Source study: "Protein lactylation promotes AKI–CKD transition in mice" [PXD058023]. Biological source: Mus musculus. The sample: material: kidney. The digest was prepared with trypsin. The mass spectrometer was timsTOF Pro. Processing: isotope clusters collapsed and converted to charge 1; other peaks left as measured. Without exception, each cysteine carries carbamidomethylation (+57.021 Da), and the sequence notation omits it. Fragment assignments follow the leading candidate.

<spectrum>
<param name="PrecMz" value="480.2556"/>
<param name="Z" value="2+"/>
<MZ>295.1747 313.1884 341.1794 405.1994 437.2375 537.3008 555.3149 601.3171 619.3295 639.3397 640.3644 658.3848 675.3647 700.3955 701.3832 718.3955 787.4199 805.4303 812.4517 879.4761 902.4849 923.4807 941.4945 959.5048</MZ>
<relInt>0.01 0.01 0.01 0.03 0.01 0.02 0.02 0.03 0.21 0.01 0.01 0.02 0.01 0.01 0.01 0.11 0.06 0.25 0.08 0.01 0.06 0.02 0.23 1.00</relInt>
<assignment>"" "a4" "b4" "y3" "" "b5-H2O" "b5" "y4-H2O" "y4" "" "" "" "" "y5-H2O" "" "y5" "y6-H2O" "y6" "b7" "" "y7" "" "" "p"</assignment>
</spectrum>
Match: GPSVK[hydroxyisobutyryl]KEE (90%)
Formula: C41H70N10O16 | Calculated monoisotopic mass: 958.4971 Da | Precursor error: -0.5 ppm | Matched intensity: 84% | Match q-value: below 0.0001 | Protein: B-cell receptor-associated protein 31 (Bcap31, Q61335) | Observed mass: 958.497 Da | Residues the ladder does not order: K6-E7